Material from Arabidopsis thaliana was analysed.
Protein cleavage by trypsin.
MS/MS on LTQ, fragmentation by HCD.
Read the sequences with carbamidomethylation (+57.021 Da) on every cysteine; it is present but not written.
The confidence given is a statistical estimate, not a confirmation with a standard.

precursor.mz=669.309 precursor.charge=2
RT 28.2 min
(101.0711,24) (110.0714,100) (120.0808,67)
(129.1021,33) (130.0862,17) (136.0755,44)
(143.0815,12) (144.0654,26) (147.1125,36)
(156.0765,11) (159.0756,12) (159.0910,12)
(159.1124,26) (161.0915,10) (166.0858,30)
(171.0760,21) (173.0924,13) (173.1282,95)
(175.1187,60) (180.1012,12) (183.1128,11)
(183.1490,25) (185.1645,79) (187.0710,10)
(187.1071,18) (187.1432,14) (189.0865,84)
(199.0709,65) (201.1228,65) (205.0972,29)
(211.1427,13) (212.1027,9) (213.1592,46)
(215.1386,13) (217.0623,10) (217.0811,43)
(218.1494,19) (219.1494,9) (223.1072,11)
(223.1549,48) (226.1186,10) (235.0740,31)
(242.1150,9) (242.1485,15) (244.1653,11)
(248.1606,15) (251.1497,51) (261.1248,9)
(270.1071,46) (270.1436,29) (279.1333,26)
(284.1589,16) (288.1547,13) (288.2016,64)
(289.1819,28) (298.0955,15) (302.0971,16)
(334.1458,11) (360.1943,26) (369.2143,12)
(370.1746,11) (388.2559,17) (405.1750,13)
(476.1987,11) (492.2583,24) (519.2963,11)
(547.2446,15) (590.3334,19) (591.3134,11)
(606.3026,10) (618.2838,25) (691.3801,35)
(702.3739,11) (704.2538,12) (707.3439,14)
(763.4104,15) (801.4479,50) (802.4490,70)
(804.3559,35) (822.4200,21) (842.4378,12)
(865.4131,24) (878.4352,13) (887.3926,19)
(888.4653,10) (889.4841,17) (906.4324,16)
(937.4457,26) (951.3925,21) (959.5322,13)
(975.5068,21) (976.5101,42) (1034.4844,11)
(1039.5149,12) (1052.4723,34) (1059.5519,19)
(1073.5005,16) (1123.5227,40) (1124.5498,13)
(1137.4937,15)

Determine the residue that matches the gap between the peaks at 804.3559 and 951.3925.
Between the peaks lies a gap of 147.0366, matching methionine (M) with oxidation, for which the residue mass is 147.0354.

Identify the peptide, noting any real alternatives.
SISVM[+15.9949]WAQEDR (99%)

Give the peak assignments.
a2	173.13
b2	201.12
y1	175.12
y6	804.36
b3-H2O	270.14
y5	618.28
immonium Q	101.07
y7	951.39
y7-CH4SO	887.39
y9-CH4SO	1073.50
y4	547.24
y9	1137.49
b3	288.15
b4-H2O	369.21
immonium W	159.09
y7^2+	476.20
b2-H2O	183.11

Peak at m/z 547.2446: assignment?
Ion: y4. m/z: 547.2446. Corresponds to the last 4 residues (QEDR), charge 1+.